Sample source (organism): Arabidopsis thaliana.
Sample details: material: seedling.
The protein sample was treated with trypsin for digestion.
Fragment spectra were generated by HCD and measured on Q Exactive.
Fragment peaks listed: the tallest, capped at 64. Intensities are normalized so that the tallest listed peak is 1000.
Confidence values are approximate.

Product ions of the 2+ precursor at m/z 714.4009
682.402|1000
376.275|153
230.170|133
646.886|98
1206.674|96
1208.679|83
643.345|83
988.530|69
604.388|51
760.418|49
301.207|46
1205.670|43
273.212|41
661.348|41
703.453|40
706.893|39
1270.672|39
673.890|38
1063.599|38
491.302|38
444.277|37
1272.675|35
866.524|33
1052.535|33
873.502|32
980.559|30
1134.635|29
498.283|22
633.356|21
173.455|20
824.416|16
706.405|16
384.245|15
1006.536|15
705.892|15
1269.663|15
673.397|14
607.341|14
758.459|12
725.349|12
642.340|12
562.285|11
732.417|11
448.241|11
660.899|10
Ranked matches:
  [TMT6plex]-AM[Oxidation]NYVIDK[TMT6plex] | very strong, 99%
Elemental formula: C58[13C]8H108N12[15N]2O18S; Calculated mass: 1426.7896 Da; Mass error: -1.6 ppm; Bonds covered: 7 of 7; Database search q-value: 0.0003; Source protein: Probable voltage-gated potassium channel subunit beta (KAB1, O23016); Position in protein: 136-143; Protein's organism: Arabidopsis thaliana; Residues the ladder does not order: none
Fragment annotation:
- 376.275: y1
- 491.302: y2
- 604.388: y3
- 703.453: y4
- 866.524: y5
- 980.559: y6
- 301.207: b1
- 448.241: b2
- 562.285: b3
- 725.349: b4
- 824.416: b5
- 1052.535: b7
- 1063.599: y7-CH4SO
- 384.245: b2-CH4SO
- 498.283: b3-CH4SO
- 661.348: b4-CH4SO
- 760.418: b5-CH4SO
- 873.502: b6-CH4SO
- 988.530: b7-CH4SO
- 273.212: a1
- 682.402: precursor-CH4SO 2+
- 705.892: precursor-NH3 2+
- 230.170: intact tag